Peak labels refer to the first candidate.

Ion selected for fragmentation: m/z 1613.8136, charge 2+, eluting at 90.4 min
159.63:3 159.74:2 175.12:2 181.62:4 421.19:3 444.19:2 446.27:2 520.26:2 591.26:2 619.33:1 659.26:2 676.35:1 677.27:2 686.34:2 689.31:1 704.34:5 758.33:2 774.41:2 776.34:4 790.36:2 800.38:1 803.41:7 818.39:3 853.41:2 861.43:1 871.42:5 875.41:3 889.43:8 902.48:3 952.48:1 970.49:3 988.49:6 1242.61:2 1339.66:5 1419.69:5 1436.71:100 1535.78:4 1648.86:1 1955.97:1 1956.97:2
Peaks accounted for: [(175.12, "y1 +R"), (446.27, "y4 +AVT"), (774.41, "y7 +AQE"), (1242.61, "y11"), (1339.66, "y12 +P"), (1436.71, "y13 +P"), (1535.78, "y14 +V"), (1648.86, "y15 +L"), (1955.97, "y17 +C(cam)F"), (818.39, "b9"), (889.43, "b10 +A"), (988.49, "b11 +V"), (1419.69, "y13-NH3"), (800.38, "b9-H2O"), (871.42, "b10-H2O"), (970.49, "b11-H2O"), (861.43, "a10"), (421.19, "internal C(cam)FL"), (444.19, "internal PSVC(cam)"), (520.26, "internal VC(cam)FL"), (591.26, "internal PSVC(cam)F"), (704.34, "internal PSVC(cam)FL"), (1956.97, "y17 isotope")]
Match: VLSGSSSEAAVPSVC(cam)FLVPPPNQEAQEAVTR
How sure: 0.90
Calculated monoisotopic mass: 3225.5976 Da; Error: +4.7 ppm; Matched intensity: 79%; Bonds covered: 12 of 30; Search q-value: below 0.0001; Observed mass: 3225.613 Da; Order taken from the database: V1-A9, P12-V14, C15-F16, P21-E24, A25-E27, A28-T30

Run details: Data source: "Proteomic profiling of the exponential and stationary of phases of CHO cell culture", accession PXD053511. The specimen is from Cricetulus griseus. Conditions of this sample: strain: CHO-K1GS (non-antibody producing); material: cell pellet; medium: CD FortiCHO with 4 mM L-glutamine; treatment: cycloheximide before harvest; dose: 100 µg/ml for 5 min; time: 96 h (exponential phase). The protease here was trypsin. These are HCD spectra acquired on Orbitrap Eclipse.